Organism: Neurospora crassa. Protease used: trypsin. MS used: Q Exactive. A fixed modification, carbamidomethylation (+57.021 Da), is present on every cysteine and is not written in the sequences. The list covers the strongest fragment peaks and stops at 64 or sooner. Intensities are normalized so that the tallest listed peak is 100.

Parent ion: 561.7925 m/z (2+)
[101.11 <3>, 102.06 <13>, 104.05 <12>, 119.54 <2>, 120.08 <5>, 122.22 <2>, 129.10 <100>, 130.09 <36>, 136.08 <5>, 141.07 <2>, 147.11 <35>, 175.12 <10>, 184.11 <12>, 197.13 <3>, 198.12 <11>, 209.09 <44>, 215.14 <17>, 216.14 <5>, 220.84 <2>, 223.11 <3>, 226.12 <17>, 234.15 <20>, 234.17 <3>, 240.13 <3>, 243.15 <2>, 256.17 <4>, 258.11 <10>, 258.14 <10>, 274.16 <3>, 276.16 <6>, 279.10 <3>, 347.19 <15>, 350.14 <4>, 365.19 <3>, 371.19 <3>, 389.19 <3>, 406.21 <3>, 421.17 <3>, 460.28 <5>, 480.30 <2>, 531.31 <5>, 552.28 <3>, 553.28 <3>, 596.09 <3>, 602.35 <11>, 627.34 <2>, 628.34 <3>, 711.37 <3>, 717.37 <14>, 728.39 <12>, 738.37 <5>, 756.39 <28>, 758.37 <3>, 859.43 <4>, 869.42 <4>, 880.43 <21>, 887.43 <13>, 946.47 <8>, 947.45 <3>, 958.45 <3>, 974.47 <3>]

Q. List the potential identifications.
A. NKYDAALAEK
Reliability: 99%

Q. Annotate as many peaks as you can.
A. 129.10 = y1-H2O+, 130.09 = y1-NH3+, 147.11 = y1+, 880.43 = y8+, 226.12 = b2-NH3+, 347.19 = y3+, 717.37 = y7+, 102.06 = imm(E), 602.35 = y6+, 258.11 = int. DAA, 258.14 = y2-H2O+, 276.16 = y2+, 460.28 = y4+, 136.08 = imm(Y), 531.31 = y5+, 256.17 = int. AAL, 350.14 = int. YDA, 371.19 = int. DAAL, 389.19 = b3-NH3+, 553.28 = precursor-NH3++, 758.37 = b7-H2O+, 421.17 = int. YDAA, 406.21 = b3+, 101.11 = imm(K), 958.45 = b9-H2O+, 243.15 = b2+

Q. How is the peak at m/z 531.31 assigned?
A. m/z 531.31 = y5+; the last 5 residues (ALAEK), charge 1+.

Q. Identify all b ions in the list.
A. b2 and b3.